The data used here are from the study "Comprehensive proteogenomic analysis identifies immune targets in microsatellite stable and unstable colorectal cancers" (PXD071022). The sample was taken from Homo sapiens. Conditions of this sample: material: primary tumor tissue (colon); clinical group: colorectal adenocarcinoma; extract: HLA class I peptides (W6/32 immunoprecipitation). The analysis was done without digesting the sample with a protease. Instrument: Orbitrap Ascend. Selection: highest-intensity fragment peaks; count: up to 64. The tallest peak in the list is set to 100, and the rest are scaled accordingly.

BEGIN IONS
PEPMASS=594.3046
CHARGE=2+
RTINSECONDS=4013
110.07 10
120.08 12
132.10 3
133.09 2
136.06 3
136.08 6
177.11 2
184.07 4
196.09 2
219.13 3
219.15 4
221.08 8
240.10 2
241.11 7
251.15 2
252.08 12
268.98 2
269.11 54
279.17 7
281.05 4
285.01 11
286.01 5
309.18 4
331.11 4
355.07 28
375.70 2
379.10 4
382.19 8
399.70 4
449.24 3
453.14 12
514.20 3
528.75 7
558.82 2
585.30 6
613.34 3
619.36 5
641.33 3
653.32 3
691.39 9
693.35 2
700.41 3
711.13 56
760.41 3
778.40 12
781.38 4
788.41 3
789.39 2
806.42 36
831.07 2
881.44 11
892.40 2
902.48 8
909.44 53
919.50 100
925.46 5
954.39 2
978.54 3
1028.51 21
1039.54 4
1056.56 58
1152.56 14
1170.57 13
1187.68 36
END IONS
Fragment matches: {"y1 +L": 132.10, "y2 +F": 279.17, "y5 +RQQ": 691.39, "y6 +D": 806.42, "y7 +L": 919.50, "y8 +H": 1056.56, "b2 +MH": 269.11, "b3 +L": 382.19, "b5 +DR": 653.32, "b6 +Q": 781.38, "b7 +Q": 909.44, "y6-H2O": 788.41, "y6-NH3": 789.39, "y7-NH3": 902.48, "y8-NH3": 1039.54, "a2": 241.11, "a7": 881.44, "prec-H2O++": 585.30, "internal-HL": 251.15, "immonium H": 110.07, "immonium F": 120.08}
Candidates:
- MHLDRQQFL, confident, 99%
Chemical formula: C52H82N16O14S | Share of listed intensity explained: 55% | Backbone bonds with an ion: 8 of 8 | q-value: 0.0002 | From protein: Protein transport protein Sec24D (SEC24D, O94855) | Organism: Homo sapiens